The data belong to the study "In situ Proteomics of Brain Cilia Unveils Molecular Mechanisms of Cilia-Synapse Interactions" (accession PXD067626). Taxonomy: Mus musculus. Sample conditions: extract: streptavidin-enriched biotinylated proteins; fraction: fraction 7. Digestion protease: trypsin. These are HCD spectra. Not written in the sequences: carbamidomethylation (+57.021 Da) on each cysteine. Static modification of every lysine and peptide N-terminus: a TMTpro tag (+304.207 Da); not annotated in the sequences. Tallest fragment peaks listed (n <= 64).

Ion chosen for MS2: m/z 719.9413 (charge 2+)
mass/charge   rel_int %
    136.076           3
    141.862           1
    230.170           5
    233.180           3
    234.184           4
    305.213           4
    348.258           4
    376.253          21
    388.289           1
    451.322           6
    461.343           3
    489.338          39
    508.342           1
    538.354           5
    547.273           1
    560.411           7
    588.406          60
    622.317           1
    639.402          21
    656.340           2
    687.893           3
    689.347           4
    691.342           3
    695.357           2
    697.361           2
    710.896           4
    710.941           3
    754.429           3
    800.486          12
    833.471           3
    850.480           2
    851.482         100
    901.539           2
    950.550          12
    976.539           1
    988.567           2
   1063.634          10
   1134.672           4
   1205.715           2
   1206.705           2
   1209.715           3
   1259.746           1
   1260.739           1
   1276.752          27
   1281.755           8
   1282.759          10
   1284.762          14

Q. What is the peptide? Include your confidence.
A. ALVPESSK
Assignment confidence: 99%

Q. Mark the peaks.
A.
451.32	y1
538.35	y2
754.43	y4
851.48	y5
950.55	y6
1063.63	y7
376.25	b1
489.34	b2
588.41	b3
901.54	b6
988.57	b7
833.47	y5-H2O
348.26	a1
461.34	a2
560.41	a3
710.94	precursor-H2O++
305.21	whole tag

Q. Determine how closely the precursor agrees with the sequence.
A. The calculated m/z is 719.9417, so the error is -0.5 ppm.

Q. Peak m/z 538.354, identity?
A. At m/z 538.354 the ion is y2, which denotes the last 2 residues (SK), charge 1+.